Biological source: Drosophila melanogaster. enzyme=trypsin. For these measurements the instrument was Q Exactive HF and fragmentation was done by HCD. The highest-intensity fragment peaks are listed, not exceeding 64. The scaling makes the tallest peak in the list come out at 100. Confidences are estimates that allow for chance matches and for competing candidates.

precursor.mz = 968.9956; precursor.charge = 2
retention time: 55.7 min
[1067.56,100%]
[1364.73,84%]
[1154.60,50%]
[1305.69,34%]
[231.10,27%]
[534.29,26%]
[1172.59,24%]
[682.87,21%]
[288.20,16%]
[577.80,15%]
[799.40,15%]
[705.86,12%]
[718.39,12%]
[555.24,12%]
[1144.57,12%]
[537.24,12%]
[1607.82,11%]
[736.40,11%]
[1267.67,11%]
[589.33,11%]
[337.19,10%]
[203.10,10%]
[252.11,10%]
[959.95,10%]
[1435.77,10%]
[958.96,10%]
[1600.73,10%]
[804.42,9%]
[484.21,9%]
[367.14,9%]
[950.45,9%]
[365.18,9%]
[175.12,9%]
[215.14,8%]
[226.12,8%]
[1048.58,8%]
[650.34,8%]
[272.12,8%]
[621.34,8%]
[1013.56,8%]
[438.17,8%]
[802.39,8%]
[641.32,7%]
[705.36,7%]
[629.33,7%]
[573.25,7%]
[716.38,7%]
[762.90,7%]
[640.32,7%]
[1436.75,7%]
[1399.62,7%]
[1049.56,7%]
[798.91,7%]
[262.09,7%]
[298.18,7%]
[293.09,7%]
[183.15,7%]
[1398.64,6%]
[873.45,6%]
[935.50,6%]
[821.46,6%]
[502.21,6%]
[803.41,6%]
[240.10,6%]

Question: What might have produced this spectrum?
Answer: {"TEVGDAPISPPHFTAELR": "almost certain"}

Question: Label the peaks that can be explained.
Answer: 1067.56 (y9) | 1364.73 (y12) | 1154.60 (y10) | 231.10 (b2) | 534.29 (y9^2+) | 682.87 (y12^2+) | 288.20 (y2) | 577.80 (y10^2+) | 718.39 (y13^2+) | 555.24 (b6-H2O) | 1607.82 (y15) | 736.40 (y6) | 1267.67 (y11) | 589.33 (y5) | 203.10 (a2) | 1435.77 (y13) | 804.42 (y15^2+) | 484.21 (b5-H2O) | 175.12 (y1) | 272.12 (int VGD) | 573.25 (b6) | 1049.56 (y9-H2O) | 298.18 (int PIS) | 873.45 (y7) | 502.21 (b5)